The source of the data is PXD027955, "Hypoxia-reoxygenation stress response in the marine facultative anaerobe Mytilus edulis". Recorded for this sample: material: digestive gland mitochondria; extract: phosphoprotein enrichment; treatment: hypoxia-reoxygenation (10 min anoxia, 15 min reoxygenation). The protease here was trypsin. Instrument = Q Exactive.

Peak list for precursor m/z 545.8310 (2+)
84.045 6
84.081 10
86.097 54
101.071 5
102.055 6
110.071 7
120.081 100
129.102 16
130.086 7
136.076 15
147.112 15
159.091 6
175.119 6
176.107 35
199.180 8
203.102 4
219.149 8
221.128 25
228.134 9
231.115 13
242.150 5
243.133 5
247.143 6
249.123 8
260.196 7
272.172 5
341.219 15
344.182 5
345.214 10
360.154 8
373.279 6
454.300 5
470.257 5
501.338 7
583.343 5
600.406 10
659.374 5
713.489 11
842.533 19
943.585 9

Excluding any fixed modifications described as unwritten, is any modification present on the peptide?
No, none.

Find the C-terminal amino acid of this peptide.
K, that is, lysine.

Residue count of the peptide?
Peptide length = 9 residues.

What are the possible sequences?
1) FTELVQLIK [very high, 99%]

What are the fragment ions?
84.045 imm E-H2O, 84.081 imm K-NH3, 86.097 imm L/I, 101.071 imm Q, 102.055 imm E, 120.081 imm F, 129.102 y1-H2O+, 130.086 y1-NH3+, 147.112 y1+, 221.128 a2+, 228.134 internal VQ, 231.115 b2-H2O+, 242.150 internal QL, 243.133 internal EL, 249.123 b2+, 260.196 y2+, 341.219 internal LVQ, 344.182 internal TEL, 360.154 b3-H2O+, 373.279 y3+, 454.300 internal LVQL, 470.257 internal ELVQ, 501.338 y4+, 600.406 y5+, 713.489 y6+, 842.533 y7+, 943.585 y8+

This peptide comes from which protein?
TGFBI (MEDL_67312, A0A8S3VGV7), residues 637 to 645 (not unique: other genes encoding it, 2).

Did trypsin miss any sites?
Missed sites: 0.

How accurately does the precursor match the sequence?
By calculation the m/z is 545.8290, which means an error of +3.7 ppm.

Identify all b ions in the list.
b2.